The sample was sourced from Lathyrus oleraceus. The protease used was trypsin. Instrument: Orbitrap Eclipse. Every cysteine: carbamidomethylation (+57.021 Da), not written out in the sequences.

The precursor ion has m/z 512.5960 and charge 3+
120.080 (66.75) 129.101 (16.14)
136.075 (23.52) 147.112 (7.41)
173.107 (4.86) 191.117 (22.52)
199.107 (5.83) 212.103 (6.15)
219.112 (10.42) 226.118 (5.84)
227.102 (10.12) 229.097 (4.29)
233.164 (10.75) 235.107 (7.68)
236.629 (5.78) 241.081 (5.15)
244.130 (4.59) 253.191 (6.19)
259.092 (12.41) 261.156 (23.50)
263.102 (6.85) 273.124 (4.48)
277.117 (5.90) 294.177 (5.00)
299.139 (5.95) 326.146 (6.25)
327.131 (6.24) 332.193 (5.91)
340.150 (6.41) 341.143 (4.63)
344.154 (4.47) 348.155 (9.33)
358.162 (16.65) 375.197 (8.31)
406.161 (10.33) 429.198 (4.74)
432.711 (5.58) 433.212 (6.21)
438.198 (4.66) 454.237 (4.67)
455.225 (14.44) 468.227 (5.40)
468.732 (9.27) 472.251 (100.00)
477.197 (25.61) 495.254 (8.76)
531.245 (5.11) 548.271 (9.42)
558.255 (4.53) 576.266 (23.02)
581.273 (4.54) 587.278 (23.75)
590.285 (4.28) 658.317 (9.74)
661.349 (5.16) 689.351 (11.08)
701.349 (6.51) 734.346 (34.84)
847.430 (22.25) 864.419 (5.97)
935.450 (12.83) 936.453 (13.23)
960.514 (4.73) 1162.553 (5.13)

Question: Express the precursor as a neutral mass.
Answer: From (m/z − 1.00728) × 3 we get 1534.766 Da.

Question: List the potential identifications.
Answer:
- AFEEVILFDPNNK (near certain)

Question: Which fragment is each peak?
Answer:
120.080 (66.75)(Imm-F) 129.101 (16.14)(y1-H2O)
136.075 (23.52)(unknown) 147.112 (7.41)(y1)
173.107 (4.86)(unknown) 191.117 (22.52)(a2)
199.107 (5.83)(unknown) 212.103 (6.15)(int(PN))
219.112 (10.42)(b2) 226.118 (5.84)(unknown)
227.102 (10.12)(unknown) 229.097 (4.29)(unknown)
233.164 (10.75)(unknown) 235.107 (7.68)(int(FD-CO))
236.629 (5.78)(y4 2+) 241.081 (5.15)(int(EE-H2O))
244.130 (4.59)(y2-NH3) 253.191 (6.19)(unknown)
259.092 (12.41)(int(EE)) 261.156 (23.50)(y2)
263.102 (6.85)(int(FD)) 273.124 (4.48)(unknown)
277.117 (5.90)(int(FE)) 294.177 (5.00)(unknown)
299.139 (5.95)(unknown) 326.146 (6.25)(int(PNN))
327.131 (6.24)(int(DPN)) 332.193 (5.91)(unknown)
340.150 (6.41)(int(EEV-H2O)) 341.143 (4.63)(unknown)
344.154 (4.47)(unknown) 348.155 (9.33)(b3)
358.162 (16.65)(int(EEV)) 375.197 (8.31)(y3)
406.161 (10.33)(int(FEE)) 429.198 (4.74)(unknown)
432.711 (5.58)(unknown) 433.212 (6.21)(unknown)
438.198 (4.66)(unknown) 454.237 (4.67)(y4-H2O)
455.225 (14.44)(y4-NH3) 468.227 (5.40)(unknown)
468.732 (9.27)(unknown) 472.251 (100.00)(y4)
477.197 (25.61)(b4) 495.254 (8.76)(unknown)
531.245 (5.11)(unknown) 548.271 (9.42)(a5)
558.255 (4.53)(b5-H2O) 576.266 (23.02)(b5)
581.273 (4.54)(unknown) 587.278 (23.75)(y5)
590.285 (4.28)(unknown) 658.317 (9.74)(unknown)
661.349 (5.16)(unknown) 689.351 (11.08)(b6)
701.349 (6.51)(unknown) 734.346 (34.84)(y6)
847.430 (22.25)(y7) 864.419 (5.97)(unknown)
935.450 (12.83)(unknown) 936.453 (13.23)(unknown)
960.514 (4.73)(y8) 1162.553 (5.13)(unknown)

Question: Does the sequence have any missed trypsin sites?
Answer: There are none.

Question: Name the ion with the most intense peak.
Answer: The peak at m/z 472.251 belongs to y4, i.e. the last 4 residues (PNNK), charge 1+.

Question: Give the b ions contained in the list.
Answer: b2, b3, b4, b5 and b6.

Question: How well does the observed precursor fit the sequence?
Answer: The error is -0.4 ppm, given a calculated m/z of 512.5962.